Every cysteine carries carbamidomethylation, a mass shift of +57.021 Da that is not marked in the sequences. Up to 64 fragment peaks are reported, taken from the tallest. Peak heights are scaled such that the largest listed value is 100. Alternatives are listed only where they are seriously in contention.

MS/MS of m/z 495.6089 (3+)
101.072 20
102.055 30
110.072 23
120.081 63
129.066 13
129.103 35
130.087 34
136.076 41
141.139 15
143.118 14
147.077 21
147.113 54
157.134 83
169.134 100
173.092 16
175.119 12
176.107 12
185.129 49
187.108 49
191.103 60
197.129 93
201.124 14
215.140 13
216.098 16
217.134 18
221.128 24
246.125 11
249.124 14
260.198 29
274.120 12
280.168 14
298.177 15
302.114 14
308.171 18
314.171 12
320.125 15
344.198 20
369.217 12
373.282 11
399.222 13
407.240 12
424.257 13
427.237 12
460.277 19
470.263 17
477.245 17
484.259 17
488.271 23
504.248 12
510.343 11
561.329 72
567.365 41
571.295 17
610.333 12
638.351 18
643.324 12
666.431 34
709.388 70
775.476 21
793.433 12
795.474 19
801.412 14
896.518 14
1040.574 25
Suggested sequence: [+26.0157]-VAFTGSTEVGHLIK - highly likely
Modifications: an acetaldehyde adduct on the N-terminus; Calculated mass: 1483.8035 Da; Mass error: +0.9 ppm; Bond coverage: 11 of 13; Precursor neutral mass: 1483.805 Da; Stretches of unproven order: V1-A2, G5-S6
Marked peaks:
101.072 20 ?
102.055 30 E immonium
110.072 23 H immonium
120.081 63 F immonium
129.066 13 ?
129.103 35 y1-H2O
130.087 34 y1-NH3
136.076 41 ?
141.139 15 ?
143.118 14 ?
147.077 21 ?
147.113 54 y1
157.134 83 ?
169.134 100 a2
173.092 16 ?
175.119 12 ?
176.107 12 ?
185.129 49 ?
187.108 49 ?
191.103 60 ?
197.129 93 b2
201.124 14 ?
215.140 13 ?
216.098 16 ?
217.134 18 ?
221.128 24 ?
246.125 11 ?
249.124 14 ?
260.198 29 y2
274.120 12 ?
280.168 14 ?
298.177 15 ?
302.114 14 ?
308.171 18 int. GHL
314.171 12 ?
320.125 15 ?
344.198 20 b3
369.217 12 ?
373.282 11 y3
399.222 13 ?
407.240 12 int. VGHL
424.257 13 ?
427.237 12 b4-H2O
460.277 19 ?
470.263 17 ?
477.245 17 ?
484.259 17 b5-H2O
488.271 23 ?
504.248 12 ?
510.343 11 y4
561.329 72 ?
567.365 41 y5
571.295 17 ?
610.333 12 ?
638.351 18 ?
643.324 12 ?
666.431 34 y6
709.388 70 ?
775.476 21 ?
793.433 12 ?
795.474 19 y7
801.412 14 ?
896.518 14 y8
1040.574 25 y10

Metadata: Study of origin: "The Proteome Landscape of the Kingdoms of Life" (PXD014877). For digestion, trypsin was used. Instrument = Q Exactive; fragmentation = HCD.